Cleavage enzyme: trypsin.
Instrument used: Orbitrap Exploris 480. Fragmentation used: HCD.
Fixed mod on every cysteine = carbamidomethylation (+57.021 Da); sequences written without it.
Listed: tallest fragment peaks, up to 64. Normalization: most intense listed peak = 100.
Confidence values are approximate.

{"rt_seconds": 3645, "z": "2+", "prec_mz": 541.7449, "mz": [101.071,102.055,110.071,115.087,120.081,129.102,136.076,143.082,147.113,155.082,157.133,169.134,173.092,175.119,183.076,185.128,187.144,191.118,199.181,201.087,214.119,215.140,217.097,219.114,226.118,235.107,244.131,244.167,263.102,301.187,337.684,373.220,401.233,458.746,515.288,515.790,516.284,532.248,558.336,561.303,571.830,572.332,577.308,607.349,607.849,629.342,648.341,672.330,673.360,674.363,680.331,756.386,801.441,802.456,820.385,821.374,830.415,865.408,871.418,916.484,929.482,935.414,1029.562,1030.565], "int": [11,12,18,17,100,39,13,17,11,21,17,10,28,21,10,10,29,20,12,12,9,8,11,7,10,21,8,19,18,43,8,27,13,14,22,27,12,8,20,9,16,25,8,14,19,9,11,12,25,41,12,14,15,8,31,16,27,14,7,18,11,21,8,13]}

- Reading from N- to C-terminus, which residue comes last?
  It is lysine (K).

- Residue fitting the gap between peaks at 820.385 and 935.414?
  A difference of 115.029 is observed; it matches aspartate (D), residue mass 115.027.

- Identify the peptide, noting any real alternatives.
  {"FDGSDLM(ox)PGK": 0.99}

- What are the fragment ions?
  imm. F (120.081) | y3 (301.187) | y1-H2O (129.102) | y8 (820.385) | a2 (235.107) | y9 (935.414) | b2 (263.102) | y8-CH4SO (756.386) | y1 (147.113) | y5 (561.303) | y9-CH4SO (871.418)
Likely co-fragmented peptide: EAPVHLSNVAIIDKDGKPTR (4+), giving y1 (175.119) | b2 (201.087) | y3 (373.220) | y5 (558.336) | y6 (673.360) | y8 (916.484) | y9 (1029.562)